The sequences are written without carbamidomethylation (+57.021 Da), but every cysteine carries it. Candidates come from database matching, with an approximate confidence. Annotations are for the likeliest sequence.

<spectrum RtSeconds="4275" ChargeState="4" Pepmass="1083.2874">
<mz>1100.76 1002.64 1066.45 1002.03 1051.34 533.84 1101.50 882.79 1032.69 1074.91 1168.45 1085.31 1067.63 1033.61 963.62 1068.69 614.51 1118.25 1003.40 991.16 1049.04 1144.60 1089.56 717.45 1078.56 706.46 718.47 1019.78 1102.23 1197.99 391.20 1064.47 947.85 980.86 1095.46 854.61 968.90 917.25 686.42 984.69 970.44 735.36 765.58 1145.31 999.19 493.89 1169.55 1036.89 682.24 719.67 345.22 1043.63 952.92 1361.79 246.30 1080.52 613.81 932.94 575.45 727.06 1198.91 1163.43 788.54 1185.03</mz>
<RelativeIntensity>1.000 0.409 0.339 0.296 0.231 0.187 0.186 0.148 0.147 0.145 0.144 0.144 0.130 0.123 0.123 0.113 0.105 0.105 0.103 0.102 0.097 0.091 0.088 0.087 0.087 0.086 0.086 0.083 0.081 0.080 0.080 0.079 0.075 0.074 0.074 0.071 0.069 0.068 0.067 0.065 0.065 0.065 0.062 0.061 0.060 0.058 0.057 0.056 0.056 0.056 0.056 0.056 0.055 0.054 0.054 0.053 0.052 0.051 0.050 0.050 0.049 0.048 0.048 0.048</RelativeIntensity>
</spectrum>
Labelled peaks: 533.84 is y9^2 | 717.45 is b6 | 1019.78 is b19^2 | 1032.69 is b9 | 1033.61 is b9 isotope | 1066.45 is y9 | 1067.63 is y9 isotope | 1101.50 is b20^2 or a10 | 1197.99 is y21^2 or b33^3 | 1361.79 is y12
Leading candidate: YYPGHVIAMPPPLSDGQLTYPKNDKGEPVVPETADQYSR
Reliability: 90%
Explained intensity: 20%; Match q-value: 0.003; Neutral mass: 4329.120 Da

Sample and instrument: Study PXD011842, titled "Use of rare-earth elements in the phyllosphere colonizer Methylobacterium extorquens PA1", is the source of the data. In terms of species, the sample is from Methylorubrum extorquens PA1. Experimental condition: strain: PA1; material: bacterial cells. The protein sample was treated with trypsin for digestion. Fragmentation was carried out by HCD, with Orbitrap Fusion as the instrument. Fragment tolerance: 0.5 m/z.